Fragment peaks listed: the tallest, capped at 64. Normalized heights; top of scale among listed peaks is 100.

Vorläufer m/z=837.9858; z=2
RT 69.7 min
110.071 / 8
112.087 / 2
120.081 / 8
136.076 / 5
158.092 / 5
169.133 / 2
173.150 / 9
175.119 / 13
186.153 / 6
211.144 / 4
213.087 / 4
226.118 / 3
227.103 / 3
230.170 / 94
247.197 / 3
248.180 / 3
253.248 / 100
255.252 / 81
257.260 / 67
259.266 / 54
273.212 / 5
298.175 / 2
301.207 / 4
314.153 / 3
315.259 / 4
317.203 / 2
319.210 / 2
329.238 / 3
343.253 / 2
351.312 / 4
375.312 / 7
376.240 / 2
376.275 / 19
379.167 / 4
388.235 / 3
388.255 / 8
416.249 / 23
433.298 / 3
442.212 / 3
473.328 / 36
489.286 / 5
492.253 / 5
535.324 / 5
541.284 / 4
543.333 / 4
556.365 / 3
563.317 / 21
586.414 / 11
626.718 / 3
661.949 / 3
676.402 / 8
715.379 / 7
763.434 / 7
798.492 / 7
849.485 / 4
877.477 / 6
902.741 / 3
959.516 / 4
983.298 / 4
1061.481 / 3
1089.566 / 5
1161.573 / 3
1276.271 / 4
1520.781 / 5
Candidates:
1. [TMT6plex]-WFISNPDLPK[TMT6plex]: high, 99%
PTMs: a TMT 6/10/11-plex tag on the N-terminus and a TMT 6/10/11-plex tag on K10
Chemical formula: C75[13C]8H125N15[15N]2O19
Calculated mass: 1673.9547 Da
Error: +1.4 ppm
Intensity explained: 35%
Backbone bonds with an ion: 8 of 9
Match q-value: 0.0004
Observed mass: 1673.957 Da
Residues the ladder does not order: P6-D7
Annotated peaks: F immonium at 120.08, cleaved tag at 230.17, y1 at 376.28, a1 at 388.26, b1 at 416.25, y2 at 473.33, a2 at 535.32, b2 at 563.32, y3 at 586.41, b3 at 676.40, b4 at 763.43, y5 at 798.49, a5 at 849.49, b5 at 877.48, b7 at 1089.57

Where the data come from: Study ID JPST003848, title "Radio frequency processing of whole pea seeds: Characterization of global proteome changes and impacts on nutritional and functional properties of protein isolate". The sample was obtained from Lathyrus oleraceus subsp. oleraceus. Conditions of this sample: material: seed protein isolate. Protein digestion was performed with trypsin. Acquisition was done on Q Exactive.